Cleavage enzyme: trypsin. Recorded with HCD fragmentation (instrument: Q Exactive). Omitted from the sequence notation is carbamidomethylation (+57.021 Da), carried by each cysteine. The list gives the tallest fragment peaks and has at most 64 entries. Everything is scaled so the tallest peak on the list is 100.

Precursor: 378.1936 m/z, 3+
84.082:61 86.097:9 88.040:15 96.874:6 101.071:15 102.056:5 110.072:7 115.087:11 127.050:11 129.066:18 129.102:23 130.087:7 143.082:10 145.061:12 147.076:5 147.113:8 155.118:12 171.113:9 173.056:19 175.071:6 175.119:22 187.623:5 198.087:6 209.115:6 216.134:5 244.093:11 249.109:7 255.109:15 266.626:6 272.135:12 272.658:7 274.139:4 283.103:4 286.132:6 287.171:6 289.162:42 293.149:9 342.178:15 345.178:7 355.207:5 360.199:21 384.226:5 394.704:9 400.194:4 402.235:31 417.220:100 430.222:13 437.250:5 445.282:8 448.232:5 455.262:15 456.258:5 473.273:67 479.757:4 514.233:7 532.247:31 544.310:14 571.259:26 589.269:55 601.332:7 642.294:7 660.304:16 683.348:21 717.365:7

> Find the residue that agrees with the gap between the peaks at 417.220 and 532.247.
A gap of 115.027 fits aspartate (D), residue mass 115.027.

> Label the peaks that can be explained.
y1	175.119
y2	289.162
y3	360.199
y4	417.220
y4 2+	209.115
y5	532.247
y5 2+	266.626
y6	589.269
y7	660.304
b2	216.134
b4	402.235
b5	473.273
b6	544.310
b6 2+	272.658
b7	601.332
y2-NH3	272.135
y4-NH3	400.194
y5-H2O	514.233
y6-H2O	571.259
y6-H2O 2+	286.132
y7-H2O	642.294
b3-H2O 2+	143.082
b4-H2O	384.226
b5-H2O	455.262
internal AG-CO	101.071
internal AG	129.066
internal GD-CO	145.061
internal SS-CO	147.076
internal VA	171.113
internal GD	173.056
internal SS	175.071
internal AGD	244.093
internal SSV	274.139
internal SSVA	345.178
imm. K-NH3	84.082
imm. D	88.040

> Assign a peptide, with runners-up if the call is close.
KSSVAAGDGANR
How sure: 0.90
Competing matches: n/a

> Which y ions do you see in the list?
y1, y2, y3, y4, y5, y6 and y7.

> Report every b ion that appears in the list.
b2, b4, b5, b6 and b7.